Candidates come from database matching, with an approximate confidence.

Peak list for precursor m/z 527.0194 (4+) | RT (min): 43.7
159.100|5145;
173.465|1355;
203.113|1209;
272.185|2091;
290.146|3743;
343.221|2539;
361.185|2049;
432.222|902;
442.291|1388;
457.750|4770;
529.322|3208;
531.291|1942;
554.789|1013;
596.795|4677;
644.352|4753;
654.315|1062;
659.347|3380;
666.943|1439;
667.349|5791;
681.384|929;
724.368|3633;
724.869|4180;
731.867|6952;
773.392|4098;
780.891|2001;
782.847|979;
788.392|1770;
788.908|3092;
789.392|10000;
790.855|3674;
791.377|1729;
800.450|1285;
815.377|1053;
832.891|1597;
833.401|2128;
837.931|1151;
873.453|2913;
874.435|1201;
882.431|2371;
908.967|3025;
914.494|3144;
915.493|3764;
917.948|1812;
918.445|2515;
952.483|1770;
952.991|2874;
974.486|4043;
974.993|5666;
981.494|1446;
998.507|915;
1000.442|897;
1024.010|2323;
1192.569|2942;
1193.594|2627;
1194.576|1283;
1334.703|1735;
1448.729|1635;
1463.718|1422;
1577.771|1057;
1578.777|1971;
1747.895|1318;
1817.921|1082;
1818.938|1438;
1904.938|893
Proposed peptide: QGSAAVQNGPAGHNRDSVALR
Certainty: 99%
Runners-up: none in contention
Modified residues: none
Calculated monoisotopic mass: 2104.0522 Da
Precursor error: -1.8 ppm
Matched intensity: 69%
Bonds covered: 16 of 20
Ions assigned: z1+ = 159.100 | c2+ = 203.113 | z2+ = 272.185 | c3+ = 290.146 | z3+ = 343.221 | c4+ = 361.185 | c5+ = 432.222 | z4+ = 442.291 | z8++ = 457.750 | z5+ = 529.322 | c6+ = 531.291 | z10++ = 554.789 | c13++ = 596.795 | z6+ = 644.352 | c7+ = 659.347 | z13++ = 667.349 | z14++ = 724.368 | z14++ 13C = 724.869 | c15++ = 731.867 | c8+ = 773.392 | z15++ = 788.392 | z7+ = 800.450 | c17++ = 832.891 | z16++ = 837.931 | z17++ = 873.453 | c18++ = 882.431 | z18++ = 908.967 | z8+ = 914.494 | c19++ = 917.948 | c19++ 13C = 918.445 | z19++ = 952.483 | z19++ 13C = 952.991 | c20++ = 974.486 | c20++ 13C = 974.993 | c11+ = 998.507 | c13+ = 1192.569 | z14+H+ = 1448.729 | c16+ = 1577.771 | c16+ 13C = 1578.777

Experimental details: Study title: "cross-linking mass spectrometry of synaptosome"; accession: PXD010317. Sample organism: Mus musculus. Experimental condition: run type: fraction series; strain: C57BL/6; material: hippocampus; extract: synaptosome fraction; treatment: DSSO cross-linking; fraction: SCX fraction 19. Enzyme used for proteolysis: trypsin. Data were collected with ETD fragmentation on LTQ Orbitrap Elite.